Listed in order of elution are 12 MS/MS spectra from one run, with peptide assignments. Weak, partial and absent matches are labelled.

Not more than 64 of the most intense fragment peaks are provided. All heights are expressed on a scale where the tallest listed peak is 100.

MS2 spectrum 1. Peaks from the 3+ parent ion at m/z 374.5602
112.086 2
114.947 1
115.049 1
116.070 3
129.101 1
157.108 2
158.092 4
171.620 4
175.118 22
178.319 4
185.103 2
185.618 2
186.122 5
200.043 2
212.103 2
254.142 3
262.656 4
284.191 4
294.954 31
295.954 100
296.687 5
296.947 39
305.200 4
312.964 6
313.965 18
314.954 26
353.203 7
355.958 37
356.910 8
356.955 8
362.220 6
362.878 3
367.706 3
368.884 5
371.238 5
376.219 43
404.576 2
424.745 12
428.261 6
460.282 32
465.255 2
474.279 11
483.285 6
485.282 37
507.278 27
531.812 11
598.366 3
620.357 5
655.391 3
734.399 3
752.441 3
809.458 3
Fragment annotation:
mz,ion
175.118,y1 +R
371.238,y3 +PV
186.122,y3 2+
428.261,y4 +G
485.282,y5 +G
598.366,y6 +I
655.391,y7 +G
752.441,y8 +P
809.458,y9 +G
483.285,y10 2+ +R
157.108,b2 2+ +RR
185.618,b3 2+ +G
262.656,b5 2+ +PG
376.219,b8 2+ +IGG
424.745,b9 2+ +P
474.279,b10 2+ +V
158.092,y1-NH3
353.203,b3-NH3
507.278,b5-NH3
254.142,b5-NH3 2+
620.357,b6-NH3
734.399,b8-NH3
367.706,b8-NH3 2+
368.884,precursor-NH3 3+
212.103,GPG internal
112.086,imm(R-NH3)
Proposed peptides:
1. RRGPGIGGPVR, confident, 99%
PTMs: none | Elemental formula: C47H84N20O12 | Theoretical neutral mass: 1120.6578 Da | Precursor mass error: +0.9 ppm | Matched intensity: 39% | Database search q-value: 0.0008

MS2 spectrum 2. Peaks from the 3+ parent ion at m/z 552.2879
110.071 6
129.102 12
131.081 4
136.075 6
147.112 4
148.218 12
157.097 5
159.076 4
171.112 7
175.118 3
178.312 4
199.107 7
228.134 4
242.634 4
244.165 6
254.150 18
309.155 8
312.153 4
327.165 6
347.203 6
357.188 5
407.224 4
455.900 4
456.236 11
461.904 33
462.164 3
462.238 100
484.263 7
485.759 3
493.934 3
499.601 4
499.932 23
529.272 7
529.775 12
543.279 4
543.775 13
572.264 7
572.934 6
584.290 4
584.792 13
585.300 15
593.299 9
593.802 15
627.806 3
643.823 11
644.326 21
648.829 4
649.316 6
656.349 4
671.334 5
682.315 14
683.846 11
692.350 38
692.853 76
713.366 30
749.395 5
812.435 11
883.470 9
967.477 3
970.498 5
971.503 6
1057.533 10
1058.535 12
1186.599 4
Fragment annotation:
mz,ion
175.118,y1 +R
347.203,y3 +AT
484.263,y4 +H
242.634,y4 2+
585.300,y5 +T
656.349,y6 +A
713.366,y7 +G
357.188,y7 2+
812.435,y8 +V
883.470,y9 +A
970.498,y10 +S
485.759,y10 2+
1057.533,y11 +S
529.272,y11 2+
593.299,y12 2+ +Q
643.823,y13 2+ +T
692.350,y14 2+ +P
461.904,y14 3+
499.601,y15 3+ +L
159.076,b2 +AS
584.290,y12-H2O 2+
584.792,y12-NH3 2+
683.846,y14-NH3 2+
254.150,b3-H2O
131.081,a2
244.165,a3
228.134,AVG internal
309.155,PTQ-H2O internal
327.165,PTQ internal
572.264,PTQSSA internal
110.071,imm(H)
971.503,y10 M+1
1058.535,y11 M+1
Proposed peptides:
1. ASLPTQSSAVGATHATR, confident, 99%
PTMs: none | Elemental formula: C68H115N23O25 | Theoretical neutral mass: 1653.8434 Da | Precursor mass error: -1.0 ppm | Matched intensity: 45% | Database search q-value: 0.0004

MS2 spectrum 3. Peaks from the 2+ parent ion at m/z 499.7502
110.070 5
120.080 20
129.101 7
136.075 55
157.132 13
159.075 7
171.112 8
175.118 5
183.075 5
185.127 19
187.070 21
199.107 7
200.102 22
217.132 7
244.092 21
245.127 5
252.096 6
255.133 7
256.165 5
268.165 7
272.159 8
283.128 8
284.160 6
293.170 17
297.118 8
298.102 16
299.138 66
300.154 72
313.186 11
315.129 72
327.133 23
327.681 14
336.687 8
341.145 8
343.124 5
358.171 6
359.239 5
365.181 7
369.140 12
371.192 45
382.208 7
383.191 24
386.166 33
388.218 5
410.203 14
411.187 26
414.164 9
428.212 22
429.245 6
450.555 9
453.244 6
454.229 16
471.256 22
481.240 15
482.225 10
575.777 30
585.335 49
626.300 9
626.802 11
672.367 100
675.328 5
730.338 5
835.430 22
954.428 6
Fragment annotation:
mz,ion
175.118,y1 +R
359.239,y3 +IA
585.335,y5 +PE
293.170,y5 2+
672.367,y6 +S
336.687,y6 2+
835.430,y7 +Y
327.133,b2 +YY
414.164,b3 +S
471.256,y4-NH3
327.681,y6-H2O 2+
299.138,a2
386.166,a3
136.075,imm(Y)
Proposed peptides:
1. YYSPEIAR, fairly confident, 95%
PTMs: none | Elemental formula: C46H67N11O14 | Theoretical neutral mass: 997.4869 Da | Precursor mass error: -1.0 ppm | Matched intensity: 38% | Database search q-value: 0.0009

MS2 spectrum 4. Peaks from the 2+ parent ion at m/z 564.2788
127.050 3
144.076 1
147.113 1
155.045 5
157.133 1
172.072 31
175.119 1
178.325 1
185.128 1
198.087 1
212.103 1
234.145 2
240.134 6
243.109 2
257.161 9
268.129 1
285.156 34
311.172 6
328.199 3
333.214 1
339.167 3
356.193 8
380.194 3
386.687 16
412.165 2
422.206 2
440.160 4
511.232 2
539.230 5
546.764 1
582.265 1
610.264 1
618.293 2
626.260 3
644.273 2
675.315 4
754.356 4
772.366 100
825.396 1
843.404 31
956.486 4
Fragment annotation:
mz,ion
147.113,y1 +K
234.145,y2 +S
333.214,y3 +V
618.293,y5 +GC[+125.0477]
675.315,y6 +G
772.366,y7 +P
386.687,y7 2+
843.404,y8 +A
422.206,y8 2+
956.486,y9 +I
172.072,b2 +GN
285.156,b3 +I
356.193,b4 +A
754.356,y7-H2O
825.396,y8-H2O
155.045,b2-NH3
268.129,b3-NH3
339.167,b4-NH3
144.076,a2
257.161,a3
328.199,a4
157.133,IA-CO internal
185.128,IA internal
212.103,PGG internal
440.160,PGGC[+125.0477] internal
539.230,PGGC[+125.0477]V internal
626.260,PGGC[+125.0477]VS internal
Proposed peptides:
1. GNIAPGGC[+125.0477]VSK, confident, 99%
PTMs: N-ethylmaleimide on C8 | Elemental formula: C47H78N14O16S | Theoretical neutral mass: 1126.5441 Da | Precursor mass error: -0.9 ppm | Matched intensity: 90% | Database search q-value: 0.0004

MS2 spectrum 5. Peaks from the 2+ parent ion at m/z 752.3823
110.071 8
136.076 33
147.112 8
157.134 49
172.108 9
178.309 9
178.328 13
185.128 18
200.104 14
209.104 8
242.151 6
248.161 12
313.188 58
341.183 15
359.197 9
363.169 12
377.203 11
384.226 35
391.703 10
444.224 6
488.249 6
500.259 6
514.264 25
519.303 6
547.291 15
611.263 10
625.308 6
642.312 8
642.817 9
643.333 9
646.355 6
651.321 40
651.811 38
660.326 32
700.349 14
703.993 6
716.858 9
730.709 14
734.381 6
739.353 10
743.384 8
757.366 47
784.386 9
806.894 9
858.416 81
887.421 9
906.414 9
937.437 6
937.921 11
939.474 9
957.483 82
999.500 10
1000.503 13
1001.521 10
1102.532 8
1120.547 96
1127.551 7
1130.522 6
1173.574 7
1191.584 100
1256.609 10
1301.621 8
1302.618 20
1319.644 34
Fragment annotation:
mz,ion
147.112,y1 +K
248.161,y2 +T
377.203,y3 +E
514.264,y4 +H
700.349,y5 +W
757.366,y6 +G
858.416,y7 +T
957.483,y8 +V
1120.547,y9 +Y
1191.584,y10 +A
1319.644,y11 +Q
660.326,y11 2+
185.128,b2 +AI
313.188,b3 +Q
384.226,b4 +A
547.291,b5 +Y
646.355,b6 +V
1256.609,b11
359.197,y3-H2O
739.353,y6-H2O
939.474,y8-H2O
1102.532,y9-H2O
1173.574,y10-H2O
1301.621,y11-H2O
1302.618,y11-NH3
651.321,y11-H2O 2+
651.811,y11-NH3 2+
157.134,a2
743.384,precursor-H2O 2+
172.108,QA-CO internal
200.104,QA internal
242.151,IQ internal
363.169,QAY internal
444.224,VTGW internal
110.071,imm(H)
136.076,imm(Y)
Proposed peptides:
1. AIQAYVTGWHETK, confident, 99%
PTMs: none | Elemental formula: C69H102N18O20 | Theoretical neutral mass: 1502.7518 Da | Precursor mass error: -1.2 ppm | Matched intensity: 80% | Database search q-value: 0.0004

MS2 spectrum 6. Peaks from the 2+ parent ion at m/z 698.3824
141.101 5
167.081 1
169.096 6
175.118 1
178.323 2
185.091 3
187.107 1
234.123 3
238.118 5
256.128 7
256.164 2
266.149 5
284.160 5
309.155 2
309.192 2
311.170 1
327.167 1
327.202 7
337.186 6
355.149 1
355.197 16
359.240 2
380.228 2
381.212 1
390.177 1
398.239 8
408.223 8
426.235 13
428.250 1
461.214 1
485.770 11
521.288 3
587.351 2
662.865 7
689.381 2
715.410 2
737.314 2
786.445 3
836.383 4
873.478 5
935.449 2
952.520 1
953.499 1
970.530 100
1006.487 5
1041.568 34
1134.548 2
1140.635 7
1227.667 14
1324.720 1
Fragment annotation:
mz,ion
175.118,y1 +R
359.240,y3 +AL
587.351,y5 +VE
715.410,y6 +Q
786.445,y7 +A
873.478,y8 +S
970.530,y9 +P
485.770,y9 2+
1041.568,y10 +A
521.288,y10 2+
1140.635,y11 +V
1227.667,y12 +S
1324.720,y13 +P
662.865,y13 2+
169.096,b2 +AP
256.128,b3 +S
355.197,b4 +V
426.235,b5 +A
952.520,y9-H2O
953.499,y9-NH3
238.118,b3-H2O
337.186,b4-H2O
408.223,b5-H2O
141.101,a2
327.202,a4
398.239,a5
689.381,precursor-H2O 2+
167.081,PS-H2O internal
185.091,PS internal
187.107,SV internal
266.149,PSV-H2O internal
284.160,PSV internal
327.167,APSA internal
Proposed peptides:
1. APSVAPSAQVEALR, confident, 99%
PTMs: none | Elemental formula: C60H102N18O20 | Theoretical neutral mass: 1394.7518 Da | Precursor mass error: -1.1 ppm | Matched intensity: 89% | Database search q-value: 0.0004

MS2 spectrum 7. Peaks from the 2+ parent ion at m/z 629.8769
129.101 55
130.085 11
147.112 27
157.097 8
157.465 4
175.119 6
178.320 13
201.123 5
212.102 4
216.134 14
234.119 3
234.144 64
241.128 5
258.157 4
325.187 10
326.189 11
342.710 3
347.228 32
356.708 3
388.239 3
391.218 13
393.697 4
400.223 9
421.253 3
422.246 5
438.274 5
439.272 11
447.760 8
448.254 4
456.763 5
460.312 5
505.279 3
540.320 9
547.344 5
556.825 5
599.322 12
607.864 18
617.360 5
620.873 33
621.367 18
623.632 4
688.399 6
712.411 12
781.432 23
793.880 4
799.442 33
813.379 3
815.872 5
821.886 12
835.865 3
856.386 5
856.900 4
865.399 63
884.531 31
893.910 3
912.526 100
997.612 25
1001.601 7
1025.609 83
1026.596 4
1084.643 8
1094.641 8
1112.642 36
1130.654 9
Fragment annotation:
mz,ion
147.112,y1 +K
234.144,y2 +S
347.228,y3 +L
460.312,y4 +I
547.344,y5 +S
1001.601,y9
258.157,b2 +TR
599.322,b5 +LNN
712.411,b6 +L
356.708,b6 2+
799.442,b7 +S
400.223,b7 2+
912.526,b8 +I
456.763,b8 2+
1025.609,b9 +L
1112.642,b10 +S
556.825,b10 2+
129.101,y1-H2O
130.085,y1-NH3
216.134,y2-H2O
241.128,b2-NH3
781.432,b7-H2O
391.218,b7-H2O 2+
447.760,b8-H2O 2+
448.254,b8-NH3 2+
1094.641,b10-H2O
884.531,a8
997.612,a9
1084.643,a10
620.873,precursor-H2O 2+
621.367,precursor-NH3 2+
201.123,LS internal
Proposed peptides:
1. TRLNNLSILSK, leaning, 65%
2. TRINNLSILSK, doubtful, 30%

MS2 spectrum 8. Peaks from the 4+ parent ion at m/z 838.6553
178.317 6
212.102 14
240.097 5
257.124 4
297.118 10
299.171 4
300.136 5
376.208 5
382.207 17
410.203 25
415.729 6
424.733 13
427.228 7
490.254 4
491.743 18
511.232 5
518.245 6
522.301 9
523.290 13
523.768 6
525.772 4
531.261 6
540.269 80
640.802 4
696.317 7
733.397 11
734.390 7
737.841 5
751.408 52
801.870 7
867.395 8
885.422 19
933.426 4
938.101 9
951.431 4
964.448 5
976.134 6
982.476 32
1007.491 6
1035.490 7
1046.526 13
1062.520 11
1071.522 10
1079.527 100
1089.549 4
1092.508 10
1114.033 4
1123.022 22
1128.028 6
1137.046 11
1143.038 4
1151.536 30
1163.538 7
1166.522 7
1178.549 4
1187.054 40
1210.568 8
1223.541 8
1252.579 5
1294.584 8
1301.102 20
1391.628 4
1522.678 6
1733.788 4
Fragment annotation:
mz,ion
885.422,y8
982.476,y9 +P
491.743,y9 2+
1079.527,y10 +P
540.269,y10 2+
1210.568,y11 +M
1123.022,y20 2+
1151.536,y21 2+ +G
1187.054,y22 2+ +A
1252.579,y23 2+ +M
1301.102,y24 2+ +P
938.101,y26 3+ +PN
257.124,b2 +QQ
427.228,b4 +GL
751.408,b7 +LPN
1007.491,b19 2+
1071.522,b20 2+ +Q
1137.046,b21 2+ +M
531.261,y10-H2O 2+
1178.549,y22-NH3 2+
240.097,b2-NH3
297.118,b3-NH3
410.203,b4-NH3
522.301,b5-H2O
523.290,b5-NH3
733.397,b7-H2O
1089.549,b11-H2O
1128.028,b21-H2O 2+
212.102,PN internal
299.171,QGL internal
300.136,PMA internal
511.232,PNPMA internal
Proposed peptides:
1. QQGLLPNPMAGPSSLHEQQQMPPPQSTMGHK, fairly confident, 90%
PTMs: none | Elemental formula: C142H227N43O45S3 | Theoretical neutral mass: 3350.5958 Da | Precursor mass error: -1.1 ppm | Matched intensity: 73% | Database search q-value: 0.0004

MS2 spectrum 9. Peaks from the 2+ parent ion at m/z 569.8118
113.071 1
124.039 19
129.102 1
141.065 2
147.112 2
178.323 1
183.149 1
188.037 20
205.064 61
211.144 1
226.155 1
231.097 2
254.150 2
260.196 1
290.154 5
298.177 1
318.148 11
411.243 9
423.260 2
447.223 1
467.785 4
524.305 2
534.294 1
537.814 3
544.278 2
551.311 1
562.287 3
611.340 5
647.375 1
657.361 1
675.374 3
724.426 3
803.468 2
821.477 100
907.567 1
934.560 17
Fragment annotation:
mz,ion
147.112,y1 +K
260.196,y2 +L
423.260,y3 +Y
524.305,y4 +T
611.340,y5 +S
724.426,y6 +L
821.477,y7 +P
411.243,y7 2+
934.560,y8 +I
467.785,y8 2+
205.064,b2 +GM[+15.9949]
318.148,b3 +I
129.102,y1-H2O
803.468,y7-H2O
141.065,b2-CH4SO
254.150,b3-CH4SO
290.154,a3
537.814,precursor-CH4SO 2+
183.149,IP-CO internal
211.144,IP internal
298.177,PLS internal
562.287,PLSTY internal
675.374,PLSTYL internal
Proposed peptides:
1. GM[+15.9949]IPLSTYLK, confident, 99%
PTMs: oxidation on M2 | Elemental formula: C52H87N11O15S | Theoretical neutral mass: 1137.6104 Da | Precursor mass error: -1.2 ppm | Matched intensity: 82% | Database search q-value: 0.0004

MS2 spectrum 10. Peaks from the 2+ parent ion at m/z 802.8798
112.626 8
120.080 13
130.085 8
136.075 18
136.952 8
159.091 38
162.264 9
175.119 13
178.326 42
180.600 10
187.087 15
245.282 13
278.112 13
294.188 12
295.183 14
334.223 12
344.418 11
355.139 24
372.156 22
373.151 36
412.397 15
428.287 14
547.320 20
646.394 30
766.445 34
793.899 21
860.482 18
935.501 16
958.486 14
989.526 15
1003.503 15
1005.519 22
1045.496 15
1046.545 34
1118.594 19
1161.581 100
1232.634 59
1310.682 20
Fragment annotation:
mz,ion
175.119,y1 +R
547.320,y5
646.394,y6 +V
860.482,y8 +DV
989.526,y9 +E
1046.545,y10 +G
1161.581,y11 +D
373.151,b3 +EGW
355.139,b3-H2O
159.091,imm(W)
Proposed peptides:
1. EGWADGEDVVSTIAR, confident, 99%
PTMs: none | Elemental formula: C68H105N19O26 | Theoretical neutral mass: 1603.7478 Da | Precursor mass error: -1.7 ppm | Matched intensity: 40% | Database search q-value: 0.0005

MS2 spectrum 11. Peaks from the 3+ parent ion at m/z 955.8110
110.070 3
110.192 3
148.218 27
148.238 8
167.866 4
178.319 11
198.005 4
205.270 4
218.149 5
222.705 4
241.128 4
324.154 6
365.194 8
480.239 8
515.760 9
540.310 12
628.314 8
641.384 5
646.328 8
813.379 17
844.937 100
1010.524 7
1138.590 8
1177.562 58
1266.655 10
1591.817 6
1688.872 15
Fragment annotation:
mz,ion
218.149,y2 +AK
1010.524,y9
1138.590,y10 +Q
1266.655,y11 +Q
1591.817,y14 +PEV
1688.872,y15 +P
844.937,y15 2+
365.194,b3 +HQV
646.328,b6 +PPS
1177.562,b11
628.314,b6-H2O
480.239,b9-H2O 2+
515.760,b10-H2O 2+
324.154,EPP internal
110.070,imm(H)
Proposed peptides:
1. HQVPPSPFSAEPPEVQQYQMSALVAK, fairly confident, 90%
PTMs: none | Elemental formula: C129H197N33O39S | Theoretical neutral mass: 2864.4167 Da | Precursor mass error: -1.9 ppm | Matched intensity: 71% | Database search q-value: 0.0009

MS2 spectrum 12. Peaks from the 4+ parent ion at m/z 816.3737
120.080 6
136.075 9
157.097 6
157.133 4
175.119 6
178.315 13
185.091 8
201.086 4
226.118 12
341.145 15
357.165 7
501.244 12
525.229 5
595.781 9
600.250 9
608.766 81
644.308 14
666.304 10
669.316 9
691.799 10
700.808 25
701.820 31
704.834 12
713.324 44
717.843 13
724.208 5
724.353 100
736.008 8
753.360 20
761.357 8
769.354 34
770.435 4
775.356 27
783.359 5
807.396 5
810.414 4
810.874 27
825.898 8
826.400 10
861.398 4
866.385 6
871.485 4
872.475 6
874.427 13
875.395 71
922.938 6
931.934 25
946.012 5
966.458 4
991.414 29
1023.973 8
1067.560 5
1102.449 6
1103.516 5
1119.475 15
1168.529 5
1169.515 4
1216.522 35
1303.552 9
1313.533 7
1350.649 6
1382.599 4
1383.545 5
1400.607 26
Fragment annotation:
mz,ion
175.119,y1 +R
501.244,y3 +YY
713.324,y5 +PD
357.165,y5 2+
991.414,y7 +DY
1119.475,y8 +Q
1216.522,y9 +P
608.766,y9 2+
1303.552,y10 +S
1400.607,y11 +P
700.808,y11 2+
1168.529,b10
666.304,b11 2+ +Y
701.820,b12 2+ +A
775.356,b13 2+ +F
810.874,b14 2+ +A
875.395,b15 2+ +E
931.934,b16 2+ +L
1023.973,b18 2+ +PS
1102.449,y8-NH3
600.250,y9-NH3 2+
1382.599,y11-H2O
691.799,y11-H2O 2+
866.385,b15-H2O 2+
922.938,b16-H2O 2+
185.091,a2
201.086,AE internal
226.118,PQ internal
341.145,PQD internal
525.229,PSPQD internal
120.080,imm(F)
136.075,imm(Y)
Proposed peptides:
1. DPHDSSRPLYYAFAELPSPQDYPDYYR, confident, 99%
PTMs: none | Elemental formula: C150H204N36O47 | Theoretical neutral mass: 3261.4680 Da | Precursor mass error: -0.7 ppm | Matched intensity: 62% | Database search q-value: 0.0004

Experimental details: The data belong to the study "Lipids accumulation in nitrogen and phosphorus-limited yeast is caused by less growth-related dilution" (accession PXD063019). The study's record names Yarrowia lipolytica and Rhodotorula toruloides. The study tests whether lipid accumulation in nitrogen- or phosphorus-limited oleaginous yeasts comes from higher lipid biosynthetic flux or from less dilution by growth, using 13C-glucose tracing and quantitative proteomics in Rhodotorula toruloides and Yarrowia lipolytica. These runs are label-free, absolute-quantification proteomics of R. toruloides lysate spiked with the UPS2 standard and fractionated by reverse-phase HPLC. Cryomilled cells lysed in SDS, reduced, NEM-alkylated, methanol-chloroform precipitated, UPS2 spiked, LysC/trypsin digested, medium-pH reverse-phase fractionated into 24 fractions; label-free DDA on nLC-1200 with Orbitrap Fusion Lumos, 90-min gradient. Conditions of this sample: strain: IFO0880; material: cells; method: label-free data-dependent acquisition, Orbitrap Fusion Lumos. The protein sample was treated with trypsin for digestion. Note that fragmentation was by HCD.